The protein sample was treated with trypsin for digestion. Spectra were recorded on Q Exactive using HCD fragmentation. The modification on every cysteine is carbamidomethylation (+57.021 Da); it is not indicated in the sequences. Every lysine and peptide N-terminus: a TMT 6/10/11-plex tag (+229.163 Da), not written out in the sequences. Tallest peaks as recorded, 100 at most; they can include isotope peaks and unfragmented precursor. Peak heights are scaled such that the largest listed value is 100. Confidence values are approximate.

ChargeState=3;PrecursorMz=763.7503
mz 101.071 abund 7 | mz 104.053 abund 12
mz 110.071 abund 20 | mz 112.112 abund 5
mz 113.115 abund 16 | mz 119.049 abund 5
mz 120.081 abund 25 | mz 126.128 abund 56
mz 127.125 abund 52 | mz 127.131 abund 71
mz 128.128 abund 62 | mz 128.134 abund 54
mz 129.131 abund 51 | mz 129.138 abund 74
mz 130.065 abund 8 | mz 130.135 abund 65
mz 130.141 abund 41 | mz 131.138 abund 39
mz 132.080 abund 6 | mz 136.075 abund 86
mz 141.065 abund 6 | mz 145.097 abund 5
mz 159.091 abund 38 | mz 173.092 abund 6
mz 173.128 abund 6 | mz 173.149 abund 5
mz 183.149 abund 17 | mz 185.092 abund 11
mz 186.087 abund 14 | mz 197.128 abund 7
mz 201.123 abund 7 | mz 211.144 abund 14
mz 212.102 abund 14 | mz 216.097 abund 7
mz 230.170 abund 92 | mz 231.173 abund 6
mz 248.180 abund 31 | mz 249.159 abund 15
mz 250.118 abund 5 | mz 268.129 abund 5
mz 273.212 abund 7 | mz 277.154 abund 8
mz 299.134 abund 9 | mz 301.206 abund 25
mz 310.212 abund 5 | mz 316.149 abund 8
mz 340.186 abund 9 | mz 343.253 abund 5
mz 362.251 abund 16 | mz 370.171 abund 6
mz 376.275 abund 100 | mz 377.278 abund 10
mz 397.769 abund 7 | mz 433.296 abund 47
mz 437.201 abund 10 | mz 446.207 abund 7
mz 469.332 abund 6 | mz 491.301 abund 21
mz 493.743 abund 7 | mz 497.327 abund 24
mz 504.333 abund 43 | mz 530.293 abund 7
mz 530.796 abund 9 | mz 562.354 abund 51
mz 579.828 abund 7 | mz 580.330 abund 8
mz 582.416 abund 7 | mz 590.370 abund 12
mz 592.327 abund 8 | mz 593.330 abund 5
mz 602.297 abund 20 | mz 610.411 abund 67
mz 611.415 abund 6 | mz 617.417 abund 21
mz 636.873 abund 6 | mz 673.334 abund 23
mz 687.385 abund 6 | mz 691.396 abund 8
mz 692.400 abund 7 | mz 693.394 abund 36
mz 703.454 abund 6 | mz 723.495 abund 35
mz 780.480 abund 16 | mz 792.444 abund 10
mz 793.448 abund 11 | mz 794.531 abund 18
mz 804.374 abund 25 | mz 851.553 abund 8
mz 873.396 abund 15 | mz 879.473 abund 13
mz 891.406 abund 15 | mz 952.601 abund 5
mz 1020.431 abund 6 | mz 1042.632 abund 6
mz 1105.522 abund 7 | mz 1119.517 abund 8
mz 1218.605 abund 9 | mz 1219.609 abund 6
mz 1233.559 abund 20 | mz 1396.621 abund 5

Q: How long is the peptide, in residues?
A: Length: 17 residues.

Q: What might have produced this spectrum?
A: {"APVLLAGTADGNTWMWK": "firm, 99%"}

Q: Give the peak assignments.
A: 104.05: imm M, 126.13: reporter ion, 127.13: reporter ion, 127.13: reporter ion, 128.13: reporter ion, 128.13: reporter ion, 129.13: reporter ion, 129.14: reporter ion, 130.14: reporter ion, 130.14: reporter ion, 131.14: reporter ion, 159.09: imm W, 230.17: whole tag, 231.17: whole tag isotope, 273.21: a(1), 301.21: b(1), 310.21: internal-PVL, 376.28: y(1), 377.28: y(1) isotope, 469.33: a(3), 497.33: b(3), 562.35: y(2), 582.42: a(4), 610.41: b(4), 611.42: b(4) isotope, 693.39: y(3), 723.50: b(5), 794.53: b(6), 851.55: b(7), 879.47: y(4), 952.60: b(8)
Looks chimeric with: GEADAMSLDGGYLYIAGK/3 at m/z 763.73, with 433.30: y(2), 504.33: y(3), 602.30: b(4), 617.42: y(4), 673.33: b(5), 780.48: y(5), 804.37: b(6), 891.41: b(7), 1119.52: b(9), 1233.56: b(11), 1396.62: b(12)